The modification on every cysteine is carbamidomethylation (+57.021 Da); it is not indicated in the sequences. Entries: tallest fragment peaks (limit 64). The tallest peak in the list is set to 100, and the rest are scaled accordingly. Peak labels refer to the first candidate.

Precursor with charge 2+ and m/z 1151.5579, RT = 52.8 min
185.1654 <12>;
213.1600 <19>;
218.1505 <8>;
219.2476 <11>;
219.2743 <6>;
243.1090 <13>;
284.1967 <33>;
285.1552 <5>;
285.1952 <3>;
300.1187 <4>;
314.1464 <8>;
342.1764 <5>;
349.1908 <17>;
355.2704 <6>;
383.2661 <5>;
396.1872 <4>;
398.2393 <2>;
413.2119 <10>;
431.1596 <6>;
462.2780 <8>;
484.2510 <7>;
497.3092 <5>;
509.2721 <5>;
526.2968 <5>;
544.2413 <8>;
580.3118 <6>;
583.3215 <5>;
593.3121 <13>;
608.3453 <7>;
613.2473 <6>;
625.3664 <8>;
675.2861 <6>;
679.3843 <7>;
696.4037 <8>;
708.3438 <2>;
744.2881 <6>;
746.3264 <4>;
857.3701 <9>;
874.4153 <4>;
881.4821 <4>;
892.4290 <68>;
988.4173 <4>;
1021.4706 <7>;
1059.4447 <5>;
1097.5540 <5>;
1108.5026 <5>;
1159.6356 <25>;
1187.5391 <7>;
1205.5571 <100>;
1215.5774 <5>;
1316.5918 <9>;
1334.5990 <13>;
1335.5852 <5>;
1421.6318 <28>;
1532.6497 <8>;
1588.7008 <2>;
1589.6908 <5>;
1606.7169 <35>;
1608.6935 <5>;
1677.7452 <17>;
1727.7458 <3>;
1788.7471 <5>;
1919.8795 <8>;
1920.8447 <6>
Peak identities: 218.1505 y(2)+, 349.1908 y(3)+, 462.2780 y(4)+, 593.3121 y(5)+, 708.3438 y(6)+, 892.4290 y(8)+, 1021.4706 y(9)+, 1108.5026 y(10)+, 1205.5571 y(11)+, 1334.5990 y(12)+, 1421.6318 y(13)+, 1606.7169 y(15)+, 1677.7452 y(16)+, 213.1600 b(2)+, 284.1967 b(3)+, 383.2661 b(4)+, 497.3092 b(5)+, 625.3664 b(6)+, 696.4037 b(7)+, 881.4821 b(9)+, 1097.5540 b(11)+, 874.4153 y(8)-H2O+, 1187.5391 y(11)-H2O+, 1316.5918 y(12)-H2O+, 1532.6497 y(14)-NH3+, 1588.7008 y(15)-H2O+, 1589.6908 y(15)-NH3+, 608.3453 b(6)-NH3+, 679.3843 b(7)-NH3+, 185.1654 a(2)+, 355.2704 a(4)+, 243.1090 int(NQ), 285.1552 int(AVN), 300.1187 int(PSD), 314.1464 int(NQA), 342.1764 int(VNQ), 398.2393 int(IAVN), 413.2119 int(AVNQ), 431.1596 int(PSDM), 544.2413 int(PSDMI), 613.2473 int(PSEPSD), 675.2861 int(PSDMIM)
Sequence: VIAVNQAGQSEPSEPSDMIMAK
Match confidence: 0.99
Mods: none | Formula: C96H160N26O35S2 | Calculated mass: 2301.0981 Da | Cleavages seen: 17 of 21 | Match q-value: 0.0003 | From protein: Bent, isoform F (bt, D1YSG0) | Location: 5838-5859 | Taxon: Drosophila melanogaster | Measured neutral mass: 2301.101 Da

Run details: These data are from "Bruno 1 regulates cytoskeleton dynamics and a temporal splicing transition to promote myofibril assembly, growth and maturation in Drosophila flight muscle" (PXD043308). Sample from Drosophila melanogaster. The sample was digested using trypsin. Run on Q Exactive HF, fragmented with HCD.